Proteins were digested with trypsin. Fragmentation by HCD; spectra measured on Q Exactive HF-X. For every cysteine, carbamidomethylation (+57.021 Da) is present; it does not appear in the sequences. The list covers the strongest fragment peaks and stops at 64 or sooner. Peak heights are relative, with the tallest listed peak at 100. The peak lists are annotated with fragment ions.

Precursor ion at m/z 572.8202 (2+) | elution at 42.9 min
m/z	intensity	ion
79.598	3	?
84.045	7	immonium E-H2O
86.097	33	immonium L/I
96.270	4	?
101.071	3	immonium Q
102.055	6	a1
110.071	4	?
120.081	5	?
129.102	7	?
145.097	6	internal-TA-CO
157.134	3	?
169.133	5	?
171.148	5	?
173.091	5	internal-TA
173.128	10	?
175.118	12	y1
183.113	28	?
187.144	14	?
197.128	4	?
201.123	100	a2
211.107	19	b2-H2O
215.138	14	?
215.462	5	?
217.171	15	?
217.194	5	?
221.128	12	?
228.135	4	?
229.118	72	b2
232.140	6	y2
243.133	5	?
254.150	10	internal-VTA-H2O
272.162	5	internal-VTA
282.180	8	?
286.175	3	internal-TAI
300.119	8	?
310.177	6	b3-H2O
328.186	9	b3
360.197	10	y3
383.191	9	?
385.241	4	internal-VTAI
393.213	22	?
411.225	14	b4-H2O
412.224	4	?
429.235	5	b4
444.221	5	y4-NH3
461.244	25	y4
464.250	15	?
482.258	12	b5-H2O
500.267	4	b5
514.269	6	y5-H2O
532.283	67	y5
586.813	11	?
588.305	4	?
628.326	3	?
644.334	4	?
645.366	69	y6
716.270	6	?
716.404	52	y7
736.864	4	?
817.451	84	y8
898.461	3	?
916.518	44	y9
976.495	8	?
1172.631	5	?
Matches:
- EVVTAIATQGR (0.99)
Modified residues: none; Theoretical neutral mass: 1143.6248 Da; Mass error: +0.9 ppm; Intensity explained: 73%; Backbone bonds with an ion: 9 of 10; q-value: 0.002; Order not shown by the fragments: E1-V2